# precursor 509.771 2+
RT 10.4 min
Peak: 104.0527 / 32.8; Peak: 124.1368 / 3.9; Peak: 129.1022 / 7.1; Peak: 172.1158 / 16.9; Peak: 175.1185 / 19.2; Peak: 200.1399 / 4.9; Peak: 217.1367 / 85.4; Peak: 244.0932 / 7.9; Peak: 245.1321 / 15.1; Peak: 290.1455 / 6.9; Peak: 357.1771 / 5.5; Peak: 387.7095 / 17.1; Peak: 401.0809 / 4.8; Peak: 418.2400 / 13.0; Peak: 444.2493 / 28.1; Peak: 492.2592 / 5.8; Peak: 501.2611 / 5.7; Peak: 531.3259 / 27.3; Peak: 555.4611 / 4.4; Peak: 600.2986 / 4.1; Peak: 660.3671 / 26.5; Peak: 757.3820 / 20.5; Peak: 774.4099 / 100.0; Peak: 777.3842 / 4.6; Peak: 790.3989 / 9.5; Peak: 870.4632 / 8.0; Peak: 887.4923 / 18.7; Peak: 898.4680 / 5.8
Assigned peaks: 104.0527 Imm-M | 175.1185 y1 | 217.1367 a2 | 244.0932 int(NE) | 245.1321 b2 | 290.1455 y2 | 357.1771 int(LNE) | 387.7095 y6^2+ | 418.2400 y3 | 444.2493 y7^2+ | 501.2611 parent-NH3^2+ | 531.3259 y4 | 660.3671 y5 | 757.3820 y6-NH3 | 774.4099 y6 | 870.4632 y7-NH3 | 887.4923 y7
Proposed sequence: MLNEIKDR (0.99)
Modifications: none | Chemical formula: C42H75N13O14S | Intensity explained: 86% | Order taken from the database: none

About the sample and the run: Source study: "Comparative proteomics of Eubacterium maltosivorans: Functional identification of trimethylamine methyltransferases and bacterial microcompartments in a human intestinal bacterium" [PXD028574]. Species of origin: Eubacterium maltosivorans. The sample: material: cells; medium: basal medium with 2.5 g/L peptone and 2.5 g/L yeast extract; time: late exponential phase. Enzyme used for proteolysis: trypsin. Instrument: Orbitrap Exploris 480; fragmentation: HCD.